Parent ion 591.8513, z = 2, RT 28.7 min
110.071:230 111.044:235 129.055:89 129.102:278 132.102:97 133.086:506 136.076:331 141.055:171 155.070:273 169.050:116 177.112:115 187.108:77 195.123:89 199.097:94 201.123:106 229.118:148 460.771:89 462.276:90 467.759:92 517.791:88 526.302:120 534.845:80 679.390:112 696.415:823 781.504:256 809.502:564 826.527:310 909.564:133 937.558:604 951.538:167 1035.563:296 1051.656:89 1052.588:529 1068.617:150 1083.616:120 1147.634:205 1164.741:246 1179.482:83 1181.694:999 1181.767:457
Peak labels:
  132.102 y1
  696.415 b6
  809.502 b7
  937.558 b8
  526.302 b9^2
  229.118 y2-NH3
  679.390 b6-NH3
  460.771 b8-NH3^2
  517.791 b9-NH3^2
  781.504 a7
  909.564 a8
Best candidate: KRKPADLQNL - 0.90
Formula: C51H91N17O15
Calculated mass: 1181.6881 Da
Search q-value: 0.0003

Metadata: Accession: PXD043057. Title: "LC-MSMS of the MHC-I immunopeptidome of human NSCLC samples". Biological source: Homo sapiens. The workflow contained no protease digestion step. Measured on orbitrap.